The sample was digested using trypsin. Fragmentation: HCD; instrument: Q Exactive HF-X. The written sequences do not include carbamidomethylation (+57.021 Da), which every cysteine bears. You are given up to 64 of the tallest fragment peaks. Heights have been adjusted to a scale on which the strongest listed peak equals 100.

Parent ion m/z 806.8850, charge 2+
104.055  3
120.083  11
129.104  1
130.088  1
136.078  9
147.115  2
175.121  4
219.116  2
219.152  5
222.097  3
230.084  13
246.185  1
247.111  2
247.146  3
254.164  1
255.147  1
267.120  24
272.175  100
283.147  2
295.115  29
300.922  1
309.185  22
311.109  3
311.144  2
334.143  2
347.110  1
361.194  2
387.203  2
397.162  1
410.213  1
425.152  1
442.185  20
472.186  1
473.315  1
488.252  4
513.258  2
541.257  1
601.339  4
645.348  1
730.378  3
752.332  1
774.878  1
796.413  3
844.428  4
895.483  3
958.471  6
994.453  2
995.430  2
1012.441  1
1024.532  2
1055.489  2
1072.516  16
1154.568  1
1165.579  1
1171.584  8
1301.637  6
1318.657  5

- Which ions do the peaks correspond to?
  y1 +R	175.121
y2 +P	272.175
y3 +D	387.203
y4 +T	488.252
y5 +I	601.339
y6 +E	730.378
y7 +N	844.428
y8 +N	958.471
y9 +N	1072.516
y10 +V	1171.584
y11 +F	1318.657
b2 +MY	295.115
b3 +F	442.185
b4 +V	541.257
b8	1012.441
y2-H2O	254.164
y2-NH3	255.147
y9-NH3	1055.489
y10-NH3	1154.568
y11-NH3	1301.637
a2	267.120
a4	513.258
int FV-CO	219.152
int FV	247.146
int YF-CO	283.147
int YF	311.144
int FVN	361.194
int YFV	410.213
int NNNE	472.186
immonium M	104.055
immonium F	120.083
immonium Y	136.078

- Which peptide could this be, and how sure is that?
  MYFVNNNEITDPR, 0.99
Likely co-fragmented peptide: YM(ox)GGYEVCYNLVK (2+, m/z 806.37): y1 147.115, y2 246.185, b2 311.109, b4 425.152, y4 473.315, y6 796.413, y7 895.483, y8 1024.532